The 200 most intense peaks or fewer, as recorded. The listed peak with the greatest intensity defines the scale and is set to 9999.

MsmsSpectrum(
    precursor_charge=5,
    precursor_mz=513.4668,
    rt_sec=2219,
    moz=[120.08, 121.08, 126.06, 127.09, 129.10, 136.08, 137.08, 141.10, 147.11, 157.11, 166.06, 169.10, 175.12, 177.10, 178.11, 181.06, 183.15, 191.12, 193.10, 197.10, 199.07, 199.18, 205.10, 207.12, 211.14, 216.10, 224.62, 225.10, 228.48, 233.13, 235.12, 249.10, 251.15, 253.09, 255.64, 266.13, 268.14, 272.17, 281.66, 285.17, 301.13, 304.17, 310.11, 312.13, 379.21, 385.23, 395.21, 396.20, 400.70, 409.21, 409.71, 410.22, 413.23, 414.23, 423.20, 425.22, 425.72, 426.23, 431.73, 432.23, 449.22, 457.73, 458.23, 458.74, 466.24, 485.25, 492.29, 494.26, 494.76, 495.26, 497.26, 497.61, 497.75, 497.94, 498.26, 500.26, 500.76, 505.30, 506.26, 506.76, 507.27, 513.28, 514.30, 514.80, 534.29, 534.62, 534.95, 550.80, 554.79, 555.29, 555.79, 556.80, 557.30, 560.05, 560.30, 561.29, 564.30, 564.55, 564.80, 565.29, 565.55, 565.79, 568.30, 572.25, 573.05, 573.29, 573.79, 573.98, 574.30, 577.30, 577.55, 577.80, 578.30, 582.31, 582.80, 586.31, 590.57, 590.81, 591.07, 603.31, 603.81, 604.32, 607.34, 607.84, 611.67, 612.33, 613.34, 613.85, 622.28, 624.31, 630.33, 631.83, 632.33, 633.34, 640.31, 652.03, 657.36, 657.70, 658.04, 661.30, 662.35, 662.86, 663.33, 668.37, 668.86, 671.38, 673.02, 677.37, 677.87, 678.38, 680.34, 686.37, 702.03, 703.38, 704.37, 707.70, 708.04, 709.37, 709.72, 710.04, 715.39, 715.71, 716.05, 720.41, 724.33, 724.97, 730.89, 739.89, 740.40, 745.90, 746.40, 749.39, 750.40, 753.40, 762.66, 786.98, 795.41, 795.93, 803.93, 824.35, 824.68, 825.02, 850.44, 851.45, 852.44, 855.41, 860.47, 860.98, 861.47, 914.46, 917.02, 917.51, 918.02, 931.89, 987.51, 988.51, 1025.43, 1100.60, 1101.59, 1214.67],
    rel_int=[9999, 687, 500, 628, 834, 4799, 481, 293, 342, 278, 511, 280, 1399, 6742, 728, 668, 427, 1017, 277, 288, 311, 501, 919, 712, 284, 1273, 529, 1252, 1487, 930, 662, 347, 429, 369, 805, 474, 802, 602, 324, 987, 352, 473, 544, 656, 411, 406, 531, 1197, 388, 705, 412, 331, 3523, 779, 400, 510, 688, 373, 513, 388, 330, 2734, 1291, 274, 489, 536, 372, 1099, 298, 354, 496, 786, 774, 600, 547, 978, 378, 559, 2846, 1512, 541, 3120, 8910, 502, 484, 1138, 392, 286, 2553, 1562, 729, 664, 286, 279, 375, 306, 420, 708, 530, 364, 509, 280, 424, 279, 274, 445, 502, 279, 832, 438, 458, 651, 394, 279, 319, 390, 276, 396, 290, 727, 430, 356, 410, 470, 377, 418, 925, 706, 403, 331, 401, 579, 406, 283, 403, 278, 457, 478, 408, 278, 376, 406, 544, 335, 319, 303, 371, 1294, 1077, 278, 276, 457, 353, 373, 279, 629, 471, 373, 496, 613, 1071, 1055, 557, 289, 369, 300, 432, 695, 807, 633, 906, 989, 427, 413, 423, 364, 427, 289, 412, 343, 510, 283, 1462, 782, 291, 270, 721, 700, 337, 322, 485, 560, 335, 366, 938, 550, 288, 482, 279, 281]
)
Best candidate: GFSQSSHLIQHQIIHTGERPYK
Match probability: 75%
Close rivals: AFSHSSNLTQHQLLHTGERPFR (20%)
Explained peaks for the first candidate: 120.08 is imm(F) | 121.08 is imm(F) isotope | 129.10 is y1-H2O | 136.08 is imm(Y) | 137.08 is imm(Y) isotope | 147.11 is y1 | 177.10 is a2 | 178.11 is a2 isotope | 205.10 is b2 | 312.13 is int. SSH | 425.22 is int. SSHL | 425.72 is y7++ | 426.23 is y7++ isotope | 485.25 is y8-H2O++ | 492.29 is int. HLIQ | 494.26 is y8++ | 494.76 is y8++ isotope | 495.26 is y8++ 2nd isotope | 507.27 is int. IQHQ | 550.80 is y9++ | 573.98 is y14+++ | 607.34 is y10++ | 607.84 is y10++ isotope | 611.67 is y15+++ | 657.36 is y16+++ | 662.35 is y11-H2O++ | 662.86 is y11-NH3++ | 671.38 is y11++ | 686.37 is y17+++ | 715.39 is y18+++ | 730.89 is y12-H2O++ | 739.89 is y12++ | 740.40 is y12++ isotope | 749.39 is y6 | 750.40 is y6 isotope | 795.41 is y13-NH3++ | 803.93 is y13++ | 850.44 is y7 | 851.45 is y7 isotope | 852.44 is y7 2nd isotope | 860.47 is y14++ | 860.98 is y14++ isotope | 917.02 is y15++ | 987.51 is y8 | 988.51 is y8 isotope | 1100.60 is y9

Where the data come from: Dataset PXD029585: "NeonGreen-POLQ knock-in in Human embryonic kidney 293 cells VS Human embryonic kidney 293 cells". The sample derives from Homo sapiens. Recorded for this sample: strain: HEK-293T; material: nuclear extract; extract: mNeonGreen-Trap immunoprecipitation. Digestion of the proteins employed trypsin. The peptide ions were fragmented by HCD; the mass spectrometer was Orbitrap Exploris 480.